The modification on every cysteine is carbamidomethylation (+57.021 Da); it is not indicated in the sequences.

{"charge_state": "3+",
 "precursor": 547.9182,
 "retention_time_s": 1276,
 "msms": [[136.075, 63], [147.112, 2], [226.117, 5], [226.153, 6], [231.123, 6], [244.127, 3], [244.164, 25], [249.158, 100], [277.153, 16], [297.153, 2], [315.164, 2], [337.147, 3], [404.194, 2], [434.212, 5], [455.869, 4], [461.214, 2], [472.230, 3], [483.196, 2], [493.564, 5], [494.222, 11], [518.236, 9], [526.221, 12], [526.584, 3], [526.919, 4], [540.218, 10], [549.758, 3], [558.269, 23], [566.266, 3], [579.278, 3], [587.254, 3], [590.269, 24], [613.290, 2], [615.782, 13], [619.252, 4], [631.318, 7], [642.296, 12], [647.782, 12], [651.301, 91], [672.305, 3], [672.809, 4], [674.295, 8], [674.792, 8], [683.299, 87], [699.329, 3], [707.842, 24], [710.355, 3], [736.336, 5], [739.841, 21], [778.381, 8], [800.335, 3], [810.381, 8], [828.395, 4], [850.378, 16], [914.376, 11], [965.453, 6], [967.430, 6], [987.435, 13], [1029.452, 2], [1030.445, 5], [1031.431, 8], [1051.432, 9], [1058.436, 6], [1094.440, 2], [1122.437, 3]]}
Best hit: YIADKHNM[Oxidation]LGGCPK + a sodium ion in place of a proton (+21.982 Da) (site open) (confidence 90%)
Protein match: Glutathione S-transferase class-mu 26 kDa isozyme (P08515)
Position in protein: 74-87
Species: Schistosoma japonicum
Neutral mass: 1640.733 Da
Marked peaks:
136.08 → immonium Y
147.11 → y(1)
226.15 → y(2)-H2O
244.16 → y(2)
249.16 → a(2)
277.15 → b(2)
337.15 → internal AD[Cation:Na]K
404.19 → y(3)
455.87 → y(12)+++
461.21 → y(4)
493.56 → y(13)+++
518.24 → y(5)
526.58 → prec-CH4SO+++
526.92 → prec-CH4SO+++ isotope
579.28 → y(10)++
613.29 → b(5)
615.78 → y(11)-CH4SO++
631.32 → y(6)
647.78 → y(11)++
651.30 → y(12)-CH4SO++
674.30 → y(12)-H2O++
674.79 → y(12)-NH3++
683.30 → y(12)++
707.84 → y(13)-CH4SO++
739.84 → y(13)++
828.40 → y(8)-CH4SO
965.45 → y(9)-CH4SO
1029.45 → y(9)

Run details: Species: Mus musculus. Conditions of this sample: material: neutrophils; treatment: fMLP; bait GST-Rac1-G15A; extract: GST-Rac1-G15A pull-down, high-pH reversed-phase fractions. The proteins underwent trypsin digestion. Instrument: Orbitrap Fusion Lumos; fragmentation: HCD.